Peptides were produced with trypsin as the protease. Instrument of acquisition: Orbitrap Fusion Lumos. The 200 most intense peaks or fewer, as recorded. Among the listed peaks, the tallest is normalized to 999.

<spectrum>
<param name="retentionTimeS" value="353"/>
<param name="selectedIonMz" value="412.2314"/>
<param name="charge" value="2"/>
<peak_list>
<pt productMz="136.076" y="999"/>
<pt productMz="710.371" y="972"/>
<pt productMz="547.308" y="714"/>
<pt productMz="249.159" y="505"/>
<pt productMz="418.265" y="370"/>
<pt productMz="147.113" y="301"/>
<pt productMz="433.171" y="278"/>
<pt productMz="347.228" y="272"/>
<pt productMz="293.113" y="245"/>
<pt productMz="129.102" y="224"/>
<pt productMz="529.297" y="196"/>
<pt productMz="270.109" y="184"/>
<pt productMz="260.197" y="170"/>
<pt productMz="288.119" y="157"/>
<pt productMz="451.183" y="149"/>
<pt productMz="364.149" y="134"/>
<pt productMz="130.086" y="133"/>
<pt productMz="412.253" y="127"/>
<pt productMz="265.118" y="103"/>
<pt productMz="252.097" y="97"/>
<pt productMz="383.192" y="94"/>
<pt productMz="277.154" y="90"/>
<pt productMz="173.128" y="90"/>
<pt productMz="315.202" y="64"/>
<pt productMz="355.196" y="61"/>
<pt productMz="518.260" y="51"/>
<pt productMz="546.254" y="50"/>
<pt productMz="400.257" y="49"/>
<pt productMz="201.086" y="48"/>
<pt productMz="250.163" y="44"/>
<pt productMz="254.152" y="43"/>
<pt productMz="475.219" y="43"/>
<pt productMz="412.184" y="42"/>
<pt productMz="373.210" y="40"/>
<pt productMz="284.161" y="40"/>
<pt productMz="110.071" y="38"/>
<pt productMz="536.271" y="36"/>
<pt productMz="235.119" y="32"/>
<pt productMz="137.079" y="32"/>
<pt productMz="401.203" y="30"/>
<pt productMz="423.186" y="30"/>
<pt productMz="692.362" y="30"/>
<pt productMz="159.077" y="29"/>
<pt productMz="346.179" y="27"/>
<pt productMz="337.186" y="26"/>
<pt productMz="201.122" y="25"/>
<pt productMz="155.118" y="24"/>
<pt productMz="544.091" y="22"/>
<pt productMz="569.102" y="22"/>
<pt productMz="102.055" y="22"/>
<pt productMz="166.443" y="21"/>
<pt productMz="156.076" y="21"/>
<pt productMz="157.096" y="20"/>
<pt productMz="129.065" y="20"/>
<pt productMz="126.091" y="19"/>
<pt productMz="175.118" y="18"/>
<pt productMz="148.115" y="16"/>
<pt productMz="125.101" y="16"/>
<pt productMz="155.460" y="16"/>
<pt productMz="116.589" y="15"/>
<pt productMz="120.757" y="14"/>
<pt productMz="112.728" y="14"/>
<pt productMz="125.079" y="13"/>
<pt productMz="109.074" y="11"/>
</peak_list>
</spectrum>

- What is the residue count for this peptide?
  7 residues long.

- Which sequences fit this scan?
  IYEASIK [0.99]

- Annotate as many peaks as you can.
  147.113 [y1], 260.197 [y2], 347.228 [y3], 418.265 [y4], 547.308 [y5], 710.371 [y6], 277.154 [b2], 129.102 [y1-H2O], 130.086 [y1-NH3], 400.257 [y4-H2O], 201.122 [y4-NH3^2+], 529.297 [y5-H2O], 692.362 [y6-H2O], 546.254 [b5-H2O], 249.159 [a2], 159.077 [AS internal], 201.086 [EA internal], 265.118 [YE-CO internal], 270.109 [EAS-H2O internal], 288.119 [EAS internal], 293.113 [YE internal], 364.149 [YEA internal], 401.203 [EASI internal], 451.183 [YEAS internal], 102.055 [Imm-E], 136.076 [Imm-Y], 137.079 [Imm-Y 13C], 148.115 [y1 13C], 250.163 [a2 13C]

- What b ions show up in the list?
  b2.